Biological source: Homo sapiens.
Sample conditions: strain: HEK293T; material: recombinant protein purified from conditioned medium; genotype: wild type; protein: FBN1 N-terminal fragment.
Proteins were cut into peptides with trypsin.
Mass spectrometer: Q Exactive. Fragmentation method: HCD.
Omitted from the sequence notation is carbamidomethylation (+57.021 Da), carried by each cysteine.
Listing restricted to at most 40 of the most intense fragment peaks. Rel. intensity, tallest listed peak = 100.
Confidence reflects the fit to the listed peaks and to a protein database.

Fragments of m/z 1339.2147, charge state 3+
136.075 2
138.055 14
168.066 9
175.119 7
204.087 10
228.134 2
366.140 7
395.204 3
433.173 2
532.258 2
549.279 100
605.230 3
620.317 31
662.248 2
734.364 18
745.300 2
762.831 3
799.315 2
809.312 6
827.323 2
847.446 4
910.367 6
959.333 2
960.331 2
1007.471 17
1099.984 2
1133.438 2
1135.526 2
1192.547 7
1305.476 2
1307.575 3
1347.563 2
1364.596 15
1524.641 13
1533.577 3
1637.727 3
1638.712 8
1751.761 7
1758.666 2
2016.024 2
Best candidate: EGYTGDGFTCTDLDECSENLNLCGN[Deamidated]GQCLNAPGGYR
How sure: 90%
Alternative assignments: nothing close
Theoretical neutral mass: 4014.6037 Da | Precursor mass error: +4.6 ppm | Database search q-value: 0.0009 | Species: Homo sapiens | Precursor neutral mass: 4014.622 Da | Residues whose order the peaks leave open: E1-F8, T9-L20, P32-G33, G34-Y35
Assignments:
136.075 immonium Y
175.119 y1
228.134 internal-NL
395.204 y3
433.173 b4-H2O
532.258 y5-NH3
549.279 y5
605.230 b6-H2O
620.317 y6
662.248 b7-H2O
734.364 y7
762.831 y14++
809.312 b8-H2O
827.323 b8
847.446 y8
910.367 b9-H2O
1007.471 y9
1135.526 y10
1192.547 y11
1307.575 y12
1347.563 y13-NH3
1364.596 y13
1524.641 y14
1637.727 y15
1751.761 y16